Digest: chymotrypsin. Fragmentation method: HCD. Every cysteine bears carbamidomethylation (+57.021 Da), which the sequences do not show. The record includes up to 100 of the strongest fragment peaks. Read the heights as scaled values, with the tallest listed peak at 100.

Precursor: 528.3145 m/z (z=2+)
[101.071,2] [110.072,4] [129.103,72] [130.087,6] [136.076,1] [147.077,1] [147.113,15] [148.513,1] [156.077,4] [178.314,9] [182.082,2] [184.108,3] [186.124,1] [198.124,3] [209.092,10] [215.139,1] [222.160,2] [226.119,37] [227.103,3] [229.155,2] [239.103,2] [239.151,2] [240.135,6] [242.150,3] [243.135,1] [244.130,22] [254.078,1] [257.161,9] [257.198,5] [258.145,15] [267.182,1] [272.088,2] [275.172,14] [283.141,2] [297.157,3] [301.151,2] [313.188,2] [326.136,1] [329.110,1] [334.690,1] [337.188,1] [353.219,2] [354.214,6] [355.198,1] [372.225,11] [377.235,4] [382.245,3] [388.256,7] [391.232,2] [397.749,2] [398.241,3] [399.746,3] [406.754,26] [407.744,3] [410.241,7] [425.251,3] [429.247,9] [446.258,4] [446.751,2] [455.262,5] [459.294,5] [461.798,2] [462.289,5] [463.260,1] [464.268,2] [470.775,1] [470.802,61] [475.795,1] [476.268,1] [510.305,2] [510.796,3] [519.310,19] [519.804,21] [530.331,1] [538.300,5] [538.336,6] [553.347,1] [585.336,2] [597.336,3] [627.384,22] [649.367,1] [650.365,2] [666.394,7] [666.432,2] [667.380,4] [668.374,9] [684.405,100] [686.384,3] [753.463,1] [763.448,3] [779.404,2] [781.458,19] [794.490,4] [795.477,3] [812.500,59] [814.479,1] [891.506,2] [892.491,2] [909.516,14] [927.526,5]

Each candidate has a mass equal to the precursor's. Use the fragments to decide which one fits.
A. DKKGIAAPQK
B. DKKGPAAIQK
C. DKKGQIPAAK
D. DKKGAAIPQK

The answer is B. A count of matched b and y ions gives 14 for A, 20 for B, 11 for C and 14 for D.

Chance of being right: 99%
What each peak is: 101.071 Imm-Q, 129.103 y1-18, 130.087 y1-17, 147.113 y1, 186.124 int KG, 226.119 b2-18, 227.103 b2-17, 240.135 int PAA, 242.150 int IQ, 244.130 b2, 257.161 y2-18, 257.198 int KK, 258.145 y2-17, 275.172 y2, 297.157 int GPAA, 313.188 int AIQ, 334.690 b7^2, 353.219 int PAAI, 354.214 b3-18, 355.198 b3-17, 372.225 b3, 388.256 y3, 391.232 b8^2, 398.241 y8-17^2, 406.754 y8^2, 429.247 b4, 446.258 b9-18^2, 446.751 b9-17^2, 455.262 b9^2, 459.294 y4, 462.289 y9-17^2, 470.802 y9^2, 519.310 precursor-18^2, 519.804 precursor-17^2, 530.331 y5, 597.336 b6, 627.384 y6, 650.365 b7-18, 667.380 y7-17, 668.374 b7, 684.405 y7, 753.463 a8, 763.448 b8-18, 781.458 b8, 795.477 y8-17, 812.500 y8, 891.506 b9-18, 892.491 b9-17, 909.516 b9